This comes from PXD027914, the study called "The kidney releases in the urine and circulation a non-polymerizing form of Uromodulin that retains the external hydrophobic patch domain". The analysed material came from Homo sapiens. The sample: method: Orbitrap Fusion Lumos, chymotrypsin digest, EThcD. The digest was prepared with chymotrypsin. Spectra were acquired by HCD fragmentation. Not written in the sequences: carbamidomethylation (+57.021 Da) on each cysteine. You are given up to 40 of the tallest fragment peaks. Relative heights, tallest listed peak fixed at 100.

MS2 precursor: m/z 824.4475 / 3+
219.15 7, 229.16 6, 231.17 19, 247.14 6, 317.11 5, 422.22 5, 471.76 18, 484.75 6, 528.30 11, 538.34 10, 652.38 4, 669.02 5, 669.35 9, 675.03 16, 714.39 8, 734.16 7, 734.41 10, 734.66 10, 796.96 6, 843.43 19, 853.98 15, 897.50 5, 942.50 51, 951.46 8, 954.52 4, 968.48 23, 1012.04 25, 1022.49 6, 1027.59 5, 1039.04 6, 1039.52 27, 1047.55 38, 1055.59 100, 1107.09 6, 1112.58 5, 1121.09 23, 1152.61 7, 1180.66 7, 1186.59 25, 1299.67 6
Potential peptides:
  SAGATRAVEVLPKAGALNSNDAFVL: 90%
Modifications: none
Calculated mass: 2470.3180 Da
Intensity explained: 68%
Organism: Homo sapiens
Observed mass: 2470.321 Da
Peptide ends: one end was not made by the enzyme
Residues whose order the peaks leave open: S1-V8, P12-L17, V24-L25
Fragment ions:
231.17	y2
714.39	b8
843.43	b9
422.22	b9++
942.50	b10
471.76	b10++
1055.59	b11
528.30	b11++
796.96	b17++
853.98	b18++
897.50	b19++
954.52	b20++
1012.04	b21++
1047.55	b22++
1121.09	b23++
1039.04	b22-NH3++
1112.58	b23-NH3++
1027.59	a11
219.15	internal-FV-CO
247.14	internal-FV
317.11	internal-SND
538.34	internal-PKAGAL